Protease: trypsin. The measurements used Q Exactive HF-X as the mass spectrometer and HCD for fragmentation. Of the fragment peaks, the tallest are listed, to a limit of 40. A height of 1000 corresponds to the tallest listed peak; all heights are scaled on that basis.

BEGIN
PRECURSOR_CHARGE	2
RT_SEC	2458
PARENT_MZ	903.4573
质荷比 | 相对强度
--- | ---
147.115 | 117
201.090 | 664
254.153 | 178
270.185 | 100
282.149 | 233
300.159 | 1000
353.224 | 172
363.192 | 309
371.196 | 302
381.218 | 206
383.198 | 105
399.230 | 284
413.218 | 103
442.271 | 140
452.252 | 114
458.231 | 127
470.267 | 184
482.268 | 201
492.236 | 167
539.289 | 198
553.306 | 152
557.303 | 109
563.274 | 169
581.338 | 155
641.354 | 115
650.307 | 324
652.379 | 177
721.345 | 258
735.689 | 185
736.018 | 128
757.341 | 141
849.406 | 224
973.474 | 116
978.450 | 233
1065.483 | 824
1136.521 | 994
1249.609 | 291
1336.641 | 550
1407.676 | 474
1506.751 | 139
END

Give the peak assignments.
y1 147.115, y3 363.192, y4 492.236, y5 563.274, y6 650.307, y7 721.345, y8 849.406, y9 978.450, y10 1065.483, y11 1136.521, y12 1249.609, y13 1336.641, y14 1407.676, y15 1506.751, b2 201.090, b3 300.159, b4 399.230, b5 470.267, b6 557.303, b3-H2O 282.149, b4-H2O 381.218, b5-H2O 452.252, b6-H2O 539.289, b7-H2O 652.379, a5 442.271, internal AVV 270.185

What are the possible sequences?
EAVVASLASEQASAESEK
How sure: near certain
Next best: -